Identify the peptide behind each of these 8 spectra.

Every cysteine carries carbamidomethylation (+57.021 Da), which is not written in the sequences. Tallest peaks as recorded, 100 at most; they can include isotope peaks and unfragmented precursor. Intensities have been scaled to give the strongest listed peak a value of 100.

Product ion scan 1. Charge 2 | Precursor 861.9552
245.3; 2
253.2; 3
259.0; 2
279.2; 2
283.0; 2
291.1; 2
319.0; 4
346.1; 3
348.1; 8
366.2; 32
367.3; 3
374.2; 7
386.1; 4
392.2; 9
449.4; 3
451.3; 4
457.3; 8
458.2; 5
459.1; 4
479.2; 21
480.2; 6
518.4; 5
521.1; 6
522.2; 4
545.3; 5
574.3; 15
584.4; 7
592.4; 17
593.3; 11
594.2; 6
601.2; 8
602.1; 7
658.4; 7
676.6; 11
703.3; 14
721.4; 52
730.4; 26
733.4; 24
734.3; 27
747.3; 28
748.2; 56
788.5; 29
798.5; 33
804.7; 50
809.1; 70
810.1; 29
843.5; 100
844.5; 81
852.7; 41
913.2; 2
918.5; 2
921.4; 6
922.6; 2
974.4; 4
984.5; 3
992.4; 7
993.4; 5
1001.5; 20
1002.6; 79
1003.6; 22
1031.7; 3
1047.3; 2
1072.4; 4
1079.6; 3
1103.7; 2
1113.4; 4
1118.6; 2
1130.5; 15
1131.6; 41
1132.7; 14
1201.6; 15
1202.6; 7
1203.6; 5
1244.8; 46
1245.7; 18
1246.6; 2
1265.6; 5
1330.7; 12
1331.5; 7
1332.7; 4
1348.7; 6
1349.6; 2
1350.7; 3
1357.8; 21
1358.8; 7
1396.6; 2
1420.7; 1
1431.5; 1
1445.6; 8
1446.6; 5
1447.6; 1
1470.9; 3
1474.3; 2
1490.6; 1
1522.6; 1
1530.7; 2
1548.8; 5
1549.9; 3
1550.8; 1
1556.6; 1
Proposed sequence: DHLIIEPEEEKSKR
Estimated confidence: 99%
Explained intensity: 40%
Assignments:
  253.2 b2
  348.1 b3-H2O
  366.2 b3
  367.3 b3 isotope
  451.3 a4
  479.2 b4
  480.2 b4 isotope
  518.4 y4
  574.3 b5-H2O
  592.4 b5
  703.3 b6-H2O
  721.4 b6
  804.7 y13(2+)
  852.7 precursor-H2O(2+)
  984.5 y8-H2O
  1002.6 y8
  1003.6 y8 isotope
  1131.6 y9
  1132.7 y9 isotope
  1244.8 y10
  1245.7 y10 isotope
  1357.8 y11
  1358.8 y11 isotope
  1420.7 b12
  1470.9 y12
  1548.8 b13
  1549.9 b13 isotope

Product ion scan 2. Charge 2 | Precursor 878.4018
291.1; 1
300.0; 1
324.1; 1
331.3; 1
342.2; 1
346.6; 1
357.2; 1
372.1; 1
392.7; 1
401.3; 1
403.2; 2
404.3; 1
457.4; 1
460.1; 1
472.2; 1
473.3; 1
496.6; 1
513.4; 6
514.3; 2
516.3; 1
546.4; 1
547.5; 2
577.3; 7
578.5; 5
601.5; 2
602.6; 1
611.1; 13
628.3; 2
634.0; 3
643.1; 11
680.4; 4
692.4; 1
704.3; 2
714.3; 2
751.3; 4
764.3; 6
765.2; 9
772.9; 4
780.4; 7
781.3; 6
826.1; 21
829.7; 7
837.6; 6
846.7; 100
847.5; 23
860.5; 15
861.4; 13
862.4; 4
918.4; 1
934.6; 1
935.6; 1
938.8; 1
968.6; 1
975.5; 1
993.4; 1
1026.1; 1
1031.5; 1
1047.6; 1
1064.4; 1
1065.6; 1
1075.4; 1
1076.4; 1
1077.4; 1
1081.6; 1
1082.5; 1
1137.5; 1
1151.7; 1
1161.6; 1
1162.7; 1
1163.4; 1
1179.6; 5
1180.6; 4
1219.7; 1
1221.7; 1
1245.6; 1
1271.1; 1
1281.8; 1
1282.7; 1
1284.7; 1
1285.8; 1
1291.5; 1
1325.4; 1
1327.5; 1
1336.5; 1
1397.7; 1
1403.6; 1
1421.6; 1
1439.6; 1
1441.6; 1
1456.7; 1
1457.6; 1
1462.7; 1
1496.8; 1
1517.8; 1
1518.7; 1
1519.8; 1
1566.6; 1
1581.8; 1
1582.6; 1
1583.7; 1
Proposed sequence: VLSGDEGYNEDM(ox)VRR
Estimated confidence: 90%
Explained intensity: 9%
Assignments:
  577.3 y4
  634.0 y10-H2O(2+)
  643.1 y10(2+)
  1179.6 b11
  1180.6 b11 isotope

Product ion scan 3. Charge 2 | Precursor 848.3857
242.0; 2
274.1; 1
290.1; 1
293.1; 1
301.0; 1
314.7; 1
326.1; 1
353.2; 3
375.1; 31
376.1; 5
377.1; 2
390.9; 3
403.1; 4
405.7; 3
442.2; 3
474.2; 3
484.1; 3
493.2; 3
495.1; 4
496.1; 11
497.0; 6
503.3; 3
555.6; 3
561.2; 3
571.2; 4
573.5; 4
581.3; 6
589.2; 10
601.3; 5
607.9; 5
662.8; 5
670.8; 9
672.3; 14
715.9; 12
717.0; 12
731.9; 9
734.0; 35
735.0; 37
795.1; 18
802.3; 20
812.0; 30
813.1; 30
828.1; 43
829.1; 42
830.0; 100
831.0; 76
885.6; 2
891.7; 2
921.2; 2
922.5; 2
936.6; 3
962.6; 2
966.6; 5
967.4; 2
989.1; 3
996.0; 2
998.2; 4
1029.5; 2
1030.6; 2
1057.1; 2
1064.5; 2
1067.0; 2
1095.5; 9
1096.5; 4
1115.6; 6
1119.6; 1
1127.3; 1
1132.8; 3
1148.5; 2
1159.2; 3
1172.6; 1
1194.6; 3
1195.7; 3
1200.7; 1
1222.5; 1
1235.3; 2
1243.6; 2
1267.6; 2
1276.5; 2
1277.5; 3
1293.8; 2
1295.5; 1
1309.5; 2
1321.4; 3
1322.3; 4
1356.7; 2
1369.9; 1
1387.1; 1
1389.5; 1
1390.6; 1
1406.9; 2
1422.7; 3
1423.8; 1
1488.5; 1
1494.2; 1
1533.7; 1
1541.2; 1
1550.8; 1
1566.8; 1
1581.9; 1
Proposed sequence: CLEVVENDGVQYDR
Estimated confidence: 90%
Explained intensity: 13%
Assignments:
  375.1 a3
  403.1 b3
  474.2 a4
  573.5 a5
  581.3 y4
  601.3 b5
  966.6 y8
  967.4 y8 isotope
  1095.5 y9
  1096.5 y9 isotope
  1115.6 b10
  1194.6 y10
  1195.7 y10 isotope
  1293.8 y11
  1406.9 b12
  1422.7 y12
  1423.8 y12 isotope

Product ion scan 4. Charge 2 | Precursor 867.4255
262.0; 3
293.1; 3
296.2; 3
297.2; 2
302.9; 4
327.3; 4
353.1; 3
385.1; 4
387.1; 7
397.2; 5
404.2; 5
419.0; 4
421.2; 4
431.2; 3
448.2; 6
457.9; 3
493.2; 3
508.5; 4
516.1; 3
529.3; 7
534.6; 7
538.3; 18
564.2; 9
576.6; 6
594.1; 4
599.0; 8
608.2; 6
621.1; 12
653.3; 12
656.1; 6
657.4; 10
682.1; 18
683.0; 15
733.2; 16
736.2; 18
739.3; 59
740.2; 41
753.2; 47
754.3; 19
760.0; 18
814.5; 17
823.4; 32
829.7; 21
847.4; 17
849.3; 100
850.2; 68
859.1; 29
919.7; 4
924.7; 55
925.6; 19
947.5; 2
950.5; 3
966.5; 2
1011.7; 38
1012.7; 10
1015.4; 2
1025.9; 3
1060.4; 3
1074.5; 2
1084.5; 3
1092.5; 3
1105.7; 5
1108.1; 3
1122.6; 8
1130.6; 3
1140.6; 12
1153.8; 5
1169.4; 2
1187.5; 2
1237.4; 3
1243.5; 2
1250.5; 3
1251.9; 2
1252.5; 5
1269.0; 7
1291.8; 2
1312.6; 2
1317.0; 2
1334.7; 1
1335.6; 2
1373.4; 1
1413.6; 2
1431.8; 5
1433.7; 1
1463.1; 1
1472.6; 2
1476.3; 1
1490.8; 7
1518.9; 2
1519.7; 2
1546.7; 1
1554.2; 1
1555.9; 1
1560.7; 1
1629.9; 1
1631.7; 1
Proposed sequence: NTSYQESPGLQERPK
Estimated confidence: 99%
Explained intensity: 21%
Assignments:
  448.2 b4-H2O
  529.3 y4
  594.1 b5
  657.4 y5
  760.0 y13(2+)
  924.7 y8
  925.6 y8 isotope
  1011.7 y9
  1012.7 y9 isotope
  1060.4 b10-NH3
  1122.6 y10-H2O
  1140.6 y10
  1187.5 b11-H2O
  1334.7 b12
  1431.8 y12
  1490.8 b13
  1518.9 y13

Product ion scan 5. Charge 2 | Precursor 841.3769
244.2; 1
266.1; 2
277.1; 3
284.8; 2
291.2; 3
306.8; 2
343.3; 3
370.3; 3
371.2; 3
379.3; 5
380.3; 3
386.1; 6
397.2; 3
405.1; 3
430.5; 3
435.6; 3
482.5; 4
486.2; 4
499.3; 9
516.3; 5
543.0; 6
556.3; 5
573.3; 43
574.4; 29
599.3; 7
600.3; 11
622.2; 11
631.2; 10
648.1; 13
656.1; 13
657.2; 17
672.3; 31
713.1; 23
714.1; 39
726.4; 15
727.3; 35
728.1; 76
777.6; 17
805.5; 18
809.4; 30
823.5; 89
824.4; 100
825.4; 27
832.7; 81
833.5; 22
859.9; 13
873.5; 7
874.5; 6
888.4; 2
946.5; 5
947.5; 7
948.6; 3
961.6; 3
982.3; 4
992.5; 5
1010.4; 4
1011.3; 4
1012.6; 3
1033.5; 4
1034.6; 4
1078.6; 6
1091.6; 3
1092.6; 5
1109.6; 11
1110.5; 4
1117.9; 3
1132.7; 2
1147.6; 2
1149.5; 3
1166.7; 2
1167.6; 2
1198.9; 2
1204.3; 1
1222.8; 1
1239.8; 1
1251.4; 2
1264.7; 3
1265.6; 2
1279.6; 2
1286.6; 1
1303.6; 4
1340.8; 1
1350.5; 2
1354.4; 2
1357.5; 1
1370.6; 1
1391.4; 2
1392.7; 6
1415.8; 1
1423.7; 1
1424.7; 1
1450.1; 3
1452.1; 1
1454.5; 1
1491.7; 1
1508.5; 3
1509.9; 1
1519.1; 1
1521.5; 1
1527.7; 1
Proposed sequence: EEEFNSHHVGHFGR
Estimated confidence: 99%
Explained intensity: 29%
Assignments:
  370.3 b3-H2O
  379.3 y3
  499.3 y4-NH3
  516.3 y4
  556.3 y5-NH3
  573.3 y5
  631.2 b5-H2O
  648.1 y11(2+)
  672.3 y6
  809.4 y7
  832.7 precursor-H2O(2+)
  873.5 b7
  946.5 y8
  992.5 b8-H2O
  1010.4 b8
  1033.5 y9
  1091.6 b9-H2O
  1092.6 b9-NH3
  1109.6 b9
  1110.5 b9 isotope
  1149.5 b10-NH3
  1303.6 b11

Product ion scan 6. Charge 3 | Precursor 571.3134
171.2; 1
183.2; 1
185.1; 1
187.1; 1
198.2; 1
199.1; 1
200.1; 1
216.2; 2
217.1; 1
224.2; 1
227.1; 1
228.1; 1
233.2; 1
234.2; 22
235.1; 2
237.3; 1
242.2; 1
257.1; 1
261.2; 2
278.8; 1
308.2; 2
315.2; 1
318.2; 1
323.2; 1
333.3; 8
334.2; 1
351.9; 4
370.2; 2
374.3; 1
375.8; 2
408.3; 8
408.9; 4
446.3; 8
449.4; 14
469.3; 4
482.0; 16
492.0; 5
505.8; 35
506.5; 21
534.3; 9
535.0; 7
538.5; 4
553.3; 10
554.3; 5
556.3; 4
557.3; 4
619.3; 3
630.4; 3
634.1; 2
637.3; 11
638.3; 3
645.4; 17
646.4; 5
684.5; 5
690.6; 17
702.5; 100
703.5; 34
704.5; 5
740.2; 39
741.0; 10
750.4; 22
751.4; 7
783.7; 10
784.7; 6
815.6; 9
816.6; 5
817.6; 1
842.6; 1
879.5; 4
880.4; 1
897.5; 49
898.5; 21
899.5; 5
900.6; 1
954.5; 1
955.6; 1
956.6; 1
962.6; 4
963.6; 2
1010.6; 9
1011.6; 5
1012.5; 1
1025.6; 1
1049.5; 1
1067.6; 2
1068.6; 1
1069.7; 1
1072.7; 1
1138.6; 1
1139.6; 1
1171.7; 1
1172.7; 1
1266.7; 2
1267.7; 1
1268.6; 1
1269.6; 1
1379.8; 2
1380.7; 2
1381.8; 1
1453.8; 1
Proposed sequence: SGYSEIIFLGAQIVSK
Estimated confidence: 99%
Explained intensity: 80%
Assignments:
  216.2 y2-H2O
  234.2 y2
  333.3 y3
  351.9 y7(2+)
  408.3 y8(2+)
  446.3 y4
  449.4 b8(2+)
  482.0 y9(2+)
  505.8 b9(2+)
  534.3 b10(2+)
  538.5 y10(2+)
  557.3 y5-NH3
  619.3 b6-H2O
  634.1 b12(2+)
  637.3 b6
  638.3 b6 isotope
  645.4 y6
  646.4 y6 isotope
  684.5 y7-H2O
  690.6 b13(2+)
  702.5 y7
  703.5 y7 isotope
  740.2 b14(2+)
  750.4 b7
  751.4 b7 isotope
  783.7 b15(2+)
  815.6 y8
  816.6 y8 isotope
  879.5 b8-H2O
  880.4 b8-H2O isotope
  897.5 b8
  898.5 b8 isotope
  962.6 y9
  963.6 y9 isotope
  1010.6 b9
  1011.6 b9 isotope
  1067.6 b10
  1068.6 b10 isotope
  1379.8 b13
  1380.7 b13 isotope

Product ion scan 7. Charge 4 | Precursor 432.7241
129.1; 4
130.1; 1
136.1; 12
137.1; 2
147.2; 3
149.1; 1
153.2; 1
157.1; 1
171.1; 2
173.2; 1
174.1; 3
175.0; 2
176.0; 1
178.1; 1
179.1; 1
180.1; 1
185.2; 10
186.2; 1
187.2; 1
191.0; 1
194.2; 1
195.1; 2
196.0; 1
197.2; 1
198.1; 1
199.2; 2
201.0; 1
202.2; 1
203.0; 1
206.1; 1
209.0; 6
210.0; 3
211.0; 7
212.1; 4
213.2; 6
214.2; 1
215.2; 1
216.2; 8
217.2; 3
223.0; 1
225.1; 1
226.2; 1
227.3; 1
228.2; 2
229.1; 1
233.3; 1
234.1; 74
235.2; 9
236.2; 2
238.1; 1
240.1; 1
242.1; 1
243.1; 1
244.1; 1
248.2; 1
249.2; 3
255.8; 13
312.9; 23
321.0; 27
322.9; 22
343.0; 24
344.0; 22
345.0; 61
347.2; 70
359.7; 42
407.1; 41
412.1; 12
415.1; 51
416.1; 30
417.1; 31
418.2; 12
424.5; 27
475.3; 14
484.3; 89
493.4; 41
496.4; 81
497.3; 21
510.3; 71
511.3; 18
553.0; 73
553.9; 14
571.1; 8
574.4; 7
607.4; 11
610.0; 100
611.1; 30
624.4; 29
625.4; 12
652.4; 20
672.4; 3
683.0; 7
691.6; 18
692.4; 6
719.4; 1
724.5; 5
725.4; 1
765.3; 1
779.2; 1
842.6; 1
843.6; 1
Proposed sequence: LKHYNGYDINYISK
Estimated confidence: 90%
Explained intensity: 48%
Assignments:
  129.1 y1-H2O
  136.1 immonium Y
  147.2 y1
  174.1 y3(2+)
  216.2 y2-H2O
  234.1 y2
  255.8 y4(2+)
  312.9 y5(2+)
  347.2 y3
  407.1 b10(3+)
  496.4 b8(2+) or y12(3+)
  510.3 y4
  511.3 y4 isotope
  553.0 b9(2+)
  607.4 y5-NH3
  610.0 b10(2+)
  624.4 y5
  625.4 y5 isotope
  691.6 b11(2+)

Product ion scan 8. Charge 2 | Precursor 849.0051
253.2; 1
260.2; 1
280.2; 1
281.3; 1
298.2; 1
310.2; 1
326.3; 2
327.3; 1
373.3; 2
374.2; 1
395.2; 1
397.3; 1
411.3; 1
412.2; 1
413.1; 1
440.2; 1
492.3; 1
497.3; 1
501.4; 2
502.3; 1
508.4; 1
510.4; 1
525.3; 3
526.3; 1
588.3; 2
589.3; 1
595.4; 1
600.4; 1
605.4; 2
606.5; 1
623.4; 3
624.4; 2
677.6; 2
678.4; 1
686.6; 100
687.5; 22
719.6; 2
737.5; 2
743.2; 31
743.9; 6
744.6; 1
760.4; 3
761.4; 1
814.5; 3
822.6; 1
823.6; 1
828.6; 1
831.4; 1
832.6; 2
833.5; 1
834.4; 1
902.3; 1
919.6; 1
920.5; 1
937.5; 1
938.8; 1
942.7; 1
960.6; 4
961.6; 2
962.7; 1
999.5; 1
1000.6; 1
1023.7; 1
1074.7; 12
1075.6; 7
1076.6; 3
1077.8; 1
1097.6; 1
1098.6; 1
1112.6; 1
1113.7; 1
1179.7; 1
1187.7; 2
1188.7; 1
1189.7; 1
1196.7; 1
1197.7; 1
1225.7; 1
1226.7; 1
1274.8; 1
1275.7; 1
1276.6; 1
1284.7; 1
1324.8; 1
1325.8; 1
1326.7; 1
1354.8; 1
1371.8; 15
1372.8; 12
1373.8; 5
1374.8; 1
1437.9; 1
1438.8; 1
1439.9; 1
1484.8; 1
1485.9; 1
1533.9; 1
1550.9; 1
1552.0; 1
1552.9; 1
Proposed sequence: VLLPSINISCVQLIK
Estimated confidence: 99%
Explained intensity: 67%
Assignments:
  326.3 b3
  501.4 y4
  502.3 y4 isotope
  605.4 b6-H2O
  623.4 b6
  624.4 b6 isotope
  677.6 y12-H2O(2+)
  686.6 y12(2+)
  743.2 y13(2+)
  760.4 y6
  761.4 y6 isotope
  832.6 b8-H2O
  960.6 y8
  961.6 y8 isotope
  1074.7 y9
  1075.6 y9 isotope
  1371.8 y12
  1372.8 y12 isotope

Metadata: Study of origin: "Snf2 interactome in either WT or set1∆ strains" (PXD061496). The sample originates from Saccharomyces cerevisiae. The study asks whether the histone H3K4 methyltransferase complex SET1C/COMPASS interacts with and methylates the SWI/SNF remodeler subunit Snf2 in vivo. GFP-tagged Snf2 was affinity-purified with GFP nanobodies from wild-type and set1 deletion yeast strains (three biological replicates each, plus untagged controls), and co-purifying proteins and modifications were identified by LC-MS/MS. The digest was prepared with trypsin. Data acquired on Orbitrap Fusion. Fragment m/z values are accurate only to about 0.5.